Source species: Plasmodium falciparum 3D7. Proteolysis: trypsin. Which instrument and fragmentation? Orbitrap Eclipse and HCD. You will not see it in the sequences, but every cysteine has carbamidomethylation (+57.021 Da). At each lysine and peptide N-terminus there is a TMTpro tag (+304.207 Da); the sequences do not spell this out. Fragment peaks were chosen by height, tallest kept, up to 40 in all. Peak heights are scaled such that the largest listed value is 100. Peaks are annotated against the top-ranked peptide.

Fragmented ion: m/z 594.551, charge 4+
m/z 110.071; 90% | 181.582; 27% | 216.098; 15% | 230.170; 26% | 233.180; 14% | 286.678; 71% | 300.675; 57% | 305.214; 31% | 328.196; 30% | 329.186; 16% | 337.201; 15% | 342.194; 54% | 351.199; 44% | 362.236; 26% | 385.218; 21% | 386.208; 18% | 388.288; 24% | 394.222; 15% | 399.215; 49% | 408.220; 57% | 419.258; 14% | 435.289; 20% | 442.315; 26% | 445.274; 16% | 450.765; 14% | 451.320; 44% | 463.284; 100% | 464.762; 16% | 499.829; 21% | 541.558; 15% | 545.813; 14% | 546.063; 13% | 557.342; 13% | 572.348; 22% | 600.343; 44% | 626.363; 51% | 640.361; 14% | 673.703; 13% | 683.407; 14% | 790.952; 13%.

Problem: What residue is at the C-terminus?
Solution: Lysine, i.e. K.

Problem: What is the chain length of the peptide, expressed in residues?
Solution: Residues: 12.

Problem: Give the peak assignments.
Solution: y1 +K = 451.32; y2++ +K = 442.32; y3++ +D = 499.83; y4++ +D = 557.34; b1 +G = 362.24; b2 +T = 463.28; b3 +H = 600.34; b3++ = 300.68; b4++ +T = 351.20; b5++ +N = 408.22; b6++ +I = 464.76; b2-H2O = 445.27; b4-H2O++ = 342.19; b5-H2O++ = 399.22; a2 = 435.29; a3 = 572.35; internal TN = 216.10; immonium H = 110.07; tag ion = 305.21

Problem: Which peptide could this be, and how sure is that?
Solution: GTHTNIS[Phospho]S[Phospho]DDKK
Posterior probability: 85%
Competing matches: GTHT[Phospho]NIS[Phospho]SDDKK - 5%; GTHT[Phospho]NISS[Phospho]DDKK - 5%
The fragments leave the site open.

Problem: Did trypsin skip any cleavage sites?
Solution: The sequence shows 1: after K11.